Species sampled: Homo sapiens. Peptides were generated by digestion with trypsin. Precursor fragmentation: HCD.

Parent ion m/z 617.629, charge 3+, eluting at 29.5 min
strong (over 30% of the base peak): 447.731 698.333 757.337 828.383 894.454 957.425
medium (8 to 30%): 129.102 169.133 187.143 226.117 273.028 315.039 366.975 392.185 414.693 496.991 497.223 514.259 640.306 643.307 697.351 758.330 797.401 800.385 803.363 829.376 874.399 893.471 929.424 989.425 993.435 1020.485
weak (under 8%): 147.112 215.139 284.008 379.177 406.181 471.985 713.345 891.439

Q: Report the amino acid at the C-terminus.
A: Residue: lysine (K).

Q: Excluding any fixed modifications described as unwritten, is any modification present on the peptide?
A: Yes, modified as follows: deamidation on Q15.

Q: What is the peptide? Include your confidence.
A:
#1 LREDENAEPVGTTYQ(deam)K (prob. 99%)

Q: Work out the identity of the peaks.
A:
y1: 147.112
y6: 698.333
y7: 797.401
y8: 894.454
y8++: 447.731
b4: 514.259
b5: 643.307
b6: 757.337
b6++: 379.177
b7: 828.383
b7++: 414.693
b8: 957.425
y1-H2O: 129.102
b7-NH3++: 406.181
a7: 800.385
a8: 929.424